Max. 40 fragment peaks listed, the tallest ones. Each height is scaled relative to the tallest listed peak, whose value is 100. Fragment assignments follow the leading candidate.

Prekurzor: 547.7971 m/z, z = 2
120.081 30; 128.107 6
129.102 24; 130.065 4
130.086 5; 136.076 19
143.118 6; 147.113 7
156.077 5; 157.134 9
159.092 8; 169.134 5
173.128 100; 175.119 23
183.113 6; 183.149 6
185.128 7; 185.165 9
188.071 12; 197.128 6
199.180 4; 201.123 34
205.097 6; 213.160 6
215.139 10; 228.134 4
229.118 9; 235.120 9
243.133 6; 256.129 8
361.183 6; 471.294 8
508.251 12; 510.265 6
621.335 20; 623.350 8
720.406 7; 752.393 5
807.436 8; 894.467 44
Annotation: y1 175.119, y3 361.183, y4 508.251, y5 621.335, y6 720.406, y7 807.436, y8 894.467, b2 201.123, b2-H2O 183.113, a2 173.128, int(VI-CO) 185.165, int(FG) 205.097, int(VI) 213.160, imm(F) 120.081
Potential peptides:
#1 SISSVIFGER	99%
Modified residues: none
Chemical formula: C48H79N13O16
Calculated monoisotopic mass: 1093.5768 Da
Cleavages seen: 7 of 9
Observed mass: 1093.580 Da
Specificity: one end was not made by the enzyme
Stretches of unproven order: S1-I2, G8-E9

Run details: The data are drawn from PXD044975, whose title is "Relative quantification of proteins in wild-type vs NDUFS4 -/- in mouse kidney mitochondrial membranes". In terms of species, the sample is from Mus musculus. Recorded for this sample: material: kidney mitochondrial membranes; genotype: Ndufs4 knockout (-/-); health: Leigh syndrome model; time: age 4-5 weeks. Enzyme: trypsin. Instrument and fragmentation method: Q Exactive HF, HCD.